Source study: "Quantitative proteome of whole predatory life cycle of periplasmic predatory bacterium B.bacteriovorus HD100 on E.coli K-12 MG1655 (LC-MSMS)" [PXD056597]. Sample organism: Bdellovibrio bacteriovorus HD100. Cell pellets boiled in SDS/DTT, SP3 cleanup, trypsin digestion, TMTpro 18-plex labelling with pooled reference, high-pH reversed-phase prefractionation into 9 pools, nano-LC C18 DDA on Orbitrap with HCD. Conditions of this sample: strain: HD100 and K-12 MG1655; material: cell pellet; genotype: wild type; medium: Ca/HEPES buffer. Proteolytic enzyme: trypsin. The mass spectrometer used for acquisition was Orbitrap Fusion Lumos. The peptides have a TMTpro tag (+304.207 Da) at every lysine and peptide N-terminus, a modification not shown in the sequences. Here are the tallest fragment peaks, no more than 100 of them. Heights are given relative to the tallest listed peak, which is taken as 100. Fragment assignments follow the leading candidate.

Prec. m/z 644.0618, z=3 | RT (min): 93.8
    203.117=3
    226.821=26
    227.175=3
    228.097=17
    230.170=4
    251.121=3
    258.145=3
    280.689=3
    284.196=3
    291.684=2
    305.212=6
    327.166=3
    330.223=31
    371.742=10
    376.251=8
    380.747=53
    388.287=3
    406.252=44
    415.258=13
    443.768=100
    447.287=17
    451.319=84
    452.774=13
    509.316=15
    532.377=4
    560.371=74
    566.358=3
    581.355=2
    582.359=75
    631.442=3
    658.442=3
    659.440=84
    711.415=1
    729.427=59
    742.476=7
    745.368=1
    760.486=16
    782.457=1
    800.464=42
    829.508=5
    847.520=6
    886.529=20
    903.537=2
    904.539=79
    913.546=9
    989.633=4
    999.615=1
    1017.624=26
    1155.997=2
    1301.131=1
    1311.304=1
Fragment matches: 451.319 (y(1)), 582.359 (y(2)), 291.684 (y(2)²⁺), 729.427 (y(3)), 800.464 (y(4)), 913.546 (y(5)), 376.251 (b(1)), 447.287 (b(2)), 560.371 (b(3)), 659.440 (b(4)), 760.486 (b(5)), 847.520 (b(6)), 904.539 (b(7)), 1017.624 (b(8)), 711.415 (y(3)-H2O), 782.457 (y(4)-H2O), 742.476 (b(5)-H2O), 829.508 (b(6)-H2O), 886.529 (b(7)-H2O), 999.615 (b(8)-H2O), 532.377 (a(3)), 631.442 (a(4)), 989.633 (a(8)), 227.175 (internal LL), 258.145 (internal SGL), 284.196 (internal ALV), 305.212 (intact tag)
Possible peptides:
1) AALVTSGLLAFMK - 99%
Modifications: only the fixed ones | Formula: C77[13C]14H154N16[15N]4O22S | Precursor mass error: +0.9 ppm | Cleavages seen: 12 of 12 | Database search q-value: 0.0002 | Protein match: Acyl-coenzyme A dehydrogenase (Bd2174, Q6ML47) | Organism: Bdellovibrio bacteriovorus | Precursor neutral mass: 1929.164 Da